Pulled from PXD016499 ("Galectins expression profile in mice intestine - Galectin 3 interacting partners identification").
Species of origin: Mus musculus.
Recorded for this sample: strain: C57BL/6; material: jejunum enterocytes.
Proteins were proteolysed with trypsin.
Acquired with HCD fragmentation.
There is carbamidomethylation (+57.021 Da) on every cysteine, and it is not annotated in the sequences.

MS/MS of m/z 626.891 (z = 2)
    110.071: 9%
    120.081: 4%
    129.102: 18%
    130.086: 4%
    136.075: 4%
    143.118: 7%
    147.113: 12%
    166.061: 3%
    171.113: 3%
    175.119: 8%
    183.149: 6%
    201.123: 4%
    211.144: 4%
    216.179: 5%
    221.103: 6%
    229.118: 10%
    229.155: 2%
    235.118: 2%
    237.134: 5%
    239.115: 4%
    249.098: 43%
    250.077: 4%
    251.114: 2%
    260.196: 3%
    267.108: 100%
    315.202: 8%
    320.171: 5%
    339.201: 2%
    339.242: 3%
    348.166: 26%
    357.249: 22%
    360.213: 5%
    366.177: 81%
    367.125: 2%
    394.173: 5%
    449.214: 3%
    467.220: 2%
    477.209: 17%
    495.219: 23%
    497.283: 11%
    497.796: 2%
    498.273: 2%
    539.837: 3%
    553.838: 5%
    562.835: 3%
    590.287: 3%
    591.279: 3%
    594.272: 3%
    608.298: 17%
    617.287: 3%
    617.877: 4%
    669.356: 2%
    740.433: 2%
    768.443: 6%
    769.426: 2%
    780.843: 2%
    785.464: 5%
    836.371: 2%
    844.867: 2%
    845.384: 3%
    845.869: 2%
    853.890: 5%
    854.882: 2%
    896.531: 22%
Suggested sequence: AGIRDGVVKPLK (90%)
Mods: none | Formula: C56H101N17O15 | Theoretical neutral mass: 1251.7663 Da | Share of listed intensity explained: 16%
Peaks accounted for:
| m/z | ion |
|---|---|
| 147.113 | y1 +K |
| 260.196 | y2 +L |
| 357.249 | y3 +P |
| 768.443 | b8 |
| 896.531 | b9 +K |
| 553.838 | b11 2+ +PL |
| 129.102 | y1-H2O |
| 130.086 | y1-NH3 |
| 339.242 | y3-H2O |